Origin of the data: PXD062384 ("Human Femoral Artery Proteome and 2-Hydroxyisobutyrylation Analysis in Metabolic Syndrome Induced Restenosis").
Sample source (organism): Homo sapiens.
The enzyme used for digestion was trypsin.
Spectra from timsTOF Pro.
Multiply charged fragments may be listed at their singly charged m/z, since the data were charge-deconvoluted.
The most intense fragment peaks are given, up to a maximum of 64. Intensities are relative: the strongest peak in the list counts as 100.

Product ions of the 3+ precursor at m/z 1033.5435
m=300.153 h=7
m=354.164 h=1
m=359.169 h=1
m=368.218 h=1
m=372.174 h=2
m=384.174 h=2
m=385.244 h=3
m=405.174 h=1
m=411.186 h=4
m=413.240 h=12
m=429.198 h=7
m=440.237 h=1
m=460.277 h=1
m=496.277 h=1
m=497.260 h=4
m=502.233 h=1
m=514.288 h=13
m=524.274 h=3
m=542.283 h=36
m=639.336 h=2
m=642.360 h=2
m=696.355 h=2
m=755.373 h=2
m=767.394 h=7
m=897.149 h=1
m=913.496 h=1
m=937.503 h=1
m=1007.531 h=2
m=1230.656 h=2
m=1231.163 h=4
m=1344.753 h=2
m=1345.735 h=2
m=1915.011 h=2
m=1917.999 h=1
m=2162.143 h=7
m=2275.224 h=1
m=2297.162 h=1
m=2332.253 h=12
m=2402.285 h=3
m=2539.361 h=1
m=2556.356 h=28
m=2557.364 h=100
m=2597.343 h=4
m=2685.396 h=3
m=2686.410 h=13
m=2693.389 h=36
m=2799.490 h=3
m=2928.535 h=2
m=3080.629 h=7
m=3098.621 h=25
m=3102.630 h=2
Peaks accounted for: 460.277 = y4 | 1344.753 = y12 | 1915.011 = y19 | 1007.531 = y20^2 +V | 2402.285 = y24 | 2556.356 = y26 +PG | 2685.396 = y27 +E | 300.153 = b3 +GLE | 413.240 = b4 +L | 542.283 = b5 +E | 639.336 = b6 +P | 696.355 = b7 +G | 767.394 = b8 +A | 937.503 = b10 +GL | 524.274 = b5-H2O | 385.244 = a4 | 514.288 = a5 | 2557.364 = y26 M+1 | 2686.410 = y27 M+1
Interpretation: GLELEPGAGLFVAQAGGADPDKFQGVIAELK with an M+1 precursor
Confidence: 80%